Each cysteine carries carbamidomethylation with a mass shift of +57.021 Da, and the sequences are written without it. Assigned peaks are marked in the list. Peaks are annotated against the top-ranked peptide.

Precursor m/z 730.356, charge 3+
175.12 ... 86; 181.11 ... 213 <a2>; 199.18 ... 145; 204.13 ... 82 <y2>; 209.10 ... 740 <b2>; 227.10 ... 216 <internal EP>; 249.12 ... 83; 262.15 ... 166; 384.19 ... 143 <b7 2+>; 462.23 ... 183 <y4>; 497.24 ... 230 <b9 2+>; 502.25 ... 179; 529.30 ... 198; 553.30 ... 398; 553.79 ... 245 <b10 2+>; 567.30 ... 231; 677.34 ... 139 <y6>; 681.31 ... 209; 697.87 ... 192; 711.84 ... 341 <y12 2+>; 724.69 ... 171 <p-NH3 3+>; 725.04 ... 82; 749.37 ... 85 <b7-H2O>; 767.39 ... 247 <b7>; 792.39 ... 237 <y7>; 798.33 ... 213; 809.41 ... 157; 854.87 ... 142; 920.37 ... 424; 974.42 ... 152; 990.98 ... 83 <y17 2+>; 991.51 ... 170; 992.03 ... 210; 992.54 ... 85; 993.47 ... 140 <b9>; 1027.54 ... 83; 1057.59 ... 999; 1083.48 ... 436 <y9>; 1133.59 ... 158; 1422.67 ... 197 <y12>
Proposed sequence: HAGKEPFPEIYQDSKEEGK (prob. 90%)
Matched intensity: 46%
Cleavages seen: 8 of 18
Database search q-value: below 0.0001
Protein match: Asparagine--tRNA ligase, cytoplasmic (100117945, A0A7M7Q0Y8)
Residues: 42-60
Species: Nasonia vitripennis
Precursor neutral mass: 2188.046 Da
Residues whose order the peaks leave open: H1-A2, G3-F7, P8-E9, Y11-Q12, S14-K15, G18-K19

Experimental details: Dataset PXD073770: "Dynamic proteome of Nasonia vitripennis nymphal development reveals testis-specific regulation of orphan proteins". The sample is from Nasonia vitripennis. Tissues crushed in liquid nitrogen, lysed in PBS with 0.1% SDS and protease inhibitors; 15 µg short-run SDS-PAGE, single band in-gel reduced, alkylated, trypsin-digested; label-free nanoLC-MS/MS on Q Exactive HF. Digested with trypsin. The measurements were made on Q Exactive HF.